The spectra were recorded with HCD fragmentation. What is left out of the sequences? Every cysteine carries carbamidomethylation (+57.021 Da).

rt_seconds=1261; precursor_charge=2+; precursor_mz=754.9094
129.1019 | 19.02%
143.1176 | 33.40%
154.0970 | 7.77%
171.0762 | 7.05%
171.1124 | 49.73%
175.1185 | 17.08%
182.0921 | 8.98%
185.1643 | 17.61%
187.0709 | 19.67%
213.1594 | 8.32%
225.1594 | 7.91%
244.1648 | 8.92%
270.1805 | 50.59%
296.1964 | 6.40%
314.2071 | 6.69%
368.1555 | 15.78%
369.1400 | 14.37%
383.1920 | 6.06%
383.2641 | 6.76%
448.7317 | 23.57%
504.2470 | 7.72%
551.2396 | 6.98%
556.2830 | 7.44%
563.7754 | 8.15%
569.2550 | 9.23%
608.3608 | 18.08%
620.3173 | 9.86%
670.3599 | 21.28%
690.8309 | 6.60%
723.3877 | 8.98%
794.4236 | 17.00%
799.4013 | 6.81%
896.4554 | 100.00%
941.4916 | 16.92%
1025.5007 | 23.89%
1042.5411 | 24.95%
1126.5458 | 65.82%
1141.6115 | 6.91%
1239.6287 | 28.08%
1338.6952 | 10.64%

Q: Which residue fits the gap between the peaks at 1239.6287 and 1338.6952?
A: The step is 99.0665; valine (V) has residue mass 99.0684 and matches it.

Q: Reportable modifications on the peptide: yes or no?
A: None.

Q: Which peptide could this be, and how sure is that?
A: AVVITEPEHTKER
Estimated probability: 99%

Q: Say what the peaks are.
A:
  175.1185 y1
  670.3599 y5
  799.4013 y6
  896.4554 y7
  448.7317 y7++
  1025.5007 y8
  1126.5458 y9
  563.7754 y9++
  1239.6287 y10
  620.3173 y10++
  1338.6952 y11
  171.1124 b2
  270.1805 b3
  383.2641 b4
  504.2470 y8-H2O++
  143.1176 a2
  185.1643 int(VI-CO)
  213.1594 int(VI)
  296.1964 int(VIT-H2O)
  314.2071 int(VIT)
  368.1555 int(EHT)

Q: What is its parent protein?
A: Protein RCC2 (RCC2, Q9P258), residues 82 to 94.

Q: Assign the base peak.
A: The ion y7 accounts for m/z 896.4554: the last 7 residues (PEHTKER), charge 1+.

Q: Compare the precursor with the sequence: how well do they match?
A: m/z calculated: 754.9070. Resulting error: +3.2 ppm.

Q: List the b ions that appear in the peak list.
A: b2, b3 and b4.